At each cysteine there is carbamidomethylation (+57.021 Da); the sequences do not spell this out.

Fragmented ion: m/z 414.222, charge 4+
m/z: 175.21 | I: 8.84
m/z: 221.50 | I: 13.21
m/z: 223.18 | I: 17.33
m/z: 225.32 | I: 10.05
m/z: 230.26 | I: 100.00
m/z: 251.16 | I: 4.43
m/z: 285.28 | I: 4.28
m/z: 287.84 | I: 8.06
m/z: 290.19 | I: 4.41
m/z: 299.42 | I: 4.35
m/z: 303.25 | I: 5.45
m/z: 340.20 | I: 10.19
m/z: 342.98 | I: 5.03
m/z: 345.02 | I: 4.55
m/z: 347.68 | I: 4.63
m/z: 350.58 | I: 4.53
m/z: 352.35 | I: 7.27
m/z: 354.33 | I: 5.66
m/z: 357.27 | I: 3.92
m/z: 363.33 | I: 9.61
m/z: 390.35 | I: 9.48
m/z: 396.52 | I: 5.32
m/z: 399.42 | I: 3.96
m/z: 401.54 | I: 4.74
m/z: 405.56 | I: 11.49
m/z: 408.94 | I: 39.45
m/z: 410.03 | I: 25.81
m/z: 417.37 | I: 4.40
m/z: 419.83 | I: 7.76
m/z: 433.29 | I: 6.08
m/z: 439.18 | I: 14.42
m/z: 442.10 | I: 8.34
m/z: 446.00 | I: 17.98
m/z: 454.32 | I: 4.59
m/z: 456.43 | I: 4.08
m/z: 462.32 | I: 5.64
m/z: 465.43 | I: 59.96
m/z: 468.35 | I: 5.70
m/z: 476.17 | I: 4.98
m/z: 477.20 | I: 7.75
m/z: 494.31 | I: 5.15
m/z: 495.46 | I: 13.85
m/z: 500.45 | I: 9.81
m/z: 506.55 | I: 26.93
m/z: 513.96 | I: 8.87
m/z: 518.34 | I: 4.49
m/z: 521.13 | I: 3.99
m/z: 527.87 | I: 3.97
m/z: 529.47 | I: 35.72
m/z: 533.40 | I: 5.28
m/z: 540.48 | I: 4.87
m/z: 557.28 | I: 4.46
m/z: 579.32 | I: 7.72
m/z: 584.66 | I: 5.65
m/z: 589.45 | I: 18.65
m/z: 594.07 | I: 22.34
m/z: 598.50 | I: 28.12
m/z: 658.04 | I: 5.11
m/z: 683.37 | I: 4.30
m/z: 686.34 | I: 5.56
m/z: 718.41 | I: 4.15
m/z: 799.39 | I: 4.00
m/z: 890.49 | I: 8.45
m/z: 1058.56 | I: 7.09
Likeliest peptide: GFRRPSDLRQHER
Confidence: 0.98
Other possibilities: none
Modified residues: none
Molecular formula: C69H112N28O20
Calculated mass: 1652.8608 Da
Share of listed intensity explained: 26%
Bond coverage: 5 of 12
Organism: Pogona vitticeps
Marked peaks: {"y1": 175.21, "y3++": 221.50, "y5++": 363.33, "b10+++": 405.56, "b7++": 408.94, "y6++": 419.83, "b8++": 465.43, "y7++": 477.20, "b10-H2O++": 598.50, "b6-H2O": 683.37}

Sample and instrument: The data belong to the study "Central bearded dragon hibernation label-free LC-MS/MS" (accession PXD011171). Taxonomy: Pogona vitticeps. Digestion protease: trypsin. The instrument was Orbitrap Fusion Lumos. MS2 resolution: low (0.5 m/z tolerance).